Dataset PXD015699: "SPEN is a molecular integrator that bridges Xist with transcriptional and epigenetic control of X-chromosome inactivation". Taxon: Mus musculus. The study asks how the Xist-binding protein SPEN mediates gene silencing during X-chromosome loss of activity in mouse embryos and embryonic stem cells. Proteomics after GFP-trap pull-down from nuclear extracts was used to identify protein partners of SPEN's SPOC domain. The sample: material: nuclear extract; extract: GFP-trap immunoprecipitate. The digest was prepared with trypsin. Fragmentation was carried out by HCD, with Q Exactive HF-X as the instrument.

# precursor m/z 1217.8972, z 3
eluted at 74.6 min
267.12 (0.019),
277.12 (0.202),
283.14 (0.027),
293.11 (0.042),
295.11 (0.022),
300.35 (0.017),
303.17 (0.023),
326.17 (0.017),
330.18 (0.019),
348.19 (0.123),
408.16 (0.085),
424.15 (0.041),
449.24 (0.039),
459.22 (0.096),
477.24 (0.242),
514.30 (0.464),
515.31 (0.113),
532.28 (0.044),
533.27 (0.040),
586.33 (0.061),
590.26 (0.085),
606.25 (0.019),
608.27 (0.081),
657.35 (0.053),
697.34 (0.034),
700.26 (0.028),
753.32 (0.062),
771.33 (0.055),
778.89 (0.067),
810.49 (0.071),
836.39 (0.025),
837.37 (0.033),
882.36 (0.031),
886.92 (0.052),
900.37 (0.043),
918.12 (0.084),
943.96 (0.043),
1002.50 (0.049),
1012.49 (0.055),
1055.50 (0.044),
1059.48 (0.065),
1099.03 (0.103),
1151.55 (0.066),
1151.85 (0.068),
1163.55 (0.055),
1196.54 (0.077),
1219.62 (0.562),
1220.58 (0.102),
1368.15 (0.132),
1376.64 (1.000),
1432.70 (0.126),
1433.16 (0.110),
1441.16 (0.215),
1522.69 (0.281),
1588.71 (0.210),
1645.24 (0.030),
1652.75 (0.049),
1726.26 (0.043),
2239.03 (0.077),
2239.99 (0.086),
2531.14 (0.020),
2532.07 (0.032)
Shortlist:
1. SIFEMYEPSELESSHLTDQDNEIRATDLPER	0.90
Chemical formula: C155H239N41O59S; Calculated mass: 3650.6683 Da; Precursor error: +0.4 ppm; Source protein: Transcription elongation factor SPT6 (Supt6h, Q62383); Taxon: Mus musculus; Measured neutral mass: 3650.670 Da; Order taken from the database: S1-I2, P8-L11, S14-L16, Q19-D20, N21-D27, L28-R31
Interpreted peaks:
267.12 (0.019) (internal MY-CO),
277.12 (0.202) (internal FE),
283.14 (0.027) (?),
293.11 (0.042) (internal YE),
295.11 (0.022) (internal MY),
300.35 (0.017) (?),
303.17 (0.023) (?),
326.17 (0.017) (internal DLP),
330.18 (0.019) (b_3-H2O),
348.19 (0.123) (b_3),
408.16 (0.085) (internal FEM),
424.15 (0.041) (internal EMY),
449.24 (0.039) (a_4),
459.22 (0.096) (b_4-H2O),
477.24 (0.242) (b_4),
514.30 (0.464) (y_4),
515.31 (0.113) (?),
532.28 (0.044) (?),
533.27 (0.040) (?),
586.33 (0.061) (?),
590.26 (0.085) (b_5-H2O),
606.25 (0.019) (?),
608.27 (0.081) (b_5),
657.35 (0.053) (y_11^2+),
697.34 (0.034) (?),
700.26 (0.028) (?),
753.32 (0.062) (b_6-H2O),
771.33 (0.055) (b_6),
778.89 (0.067) (y_13^2+),
810.49 (0.071) (?),
836.39 (0.025) (y_14^2+),
837.37 (0.033) (?),
882.36 (0.031) (b_7-H2O),
886.92 (0.052) (y_15^2+),
900.37 (0.043) (b_7),
918.12 (0.084) (?),
943.96 (0.043) (?),
1002.50 (0.049) (?),
1012.49 (0.055) (?),
1055.50 (0.044) (y_18^2+),
1059.48 (0.065) (?),
1099.03 (0.103) (y_19^2+),
1151.55 (0.066) (?),
1151.85 (0.068) (?),
1163.55 (0.055) (y_20^2+),
1196.54 (0.077) (?),
1219.62 (0.562) (?),
1220.58 (0.102) (?),
1368.15 (0.132) (y_24-NH3^2+),
1376.64 (1.000) (y_24^2+),
1432.70 (0.126) (?),
1433.16 (0.110) (?),
1441.16 (0.215) (y_25^2+),
1522.69 (0.281) (y_26^2+),
1588.71 (0.210) (?),
1645.24 (0.030) (?),
1652.75 (0.049) (y_28^2+),
1726.26 (0.043) (y_29^2+),
2239.03 (0.077) (?),
2239.99 (0.086) (?),
2531.14 (0.020) (?),
2532.07 (0.032) (?)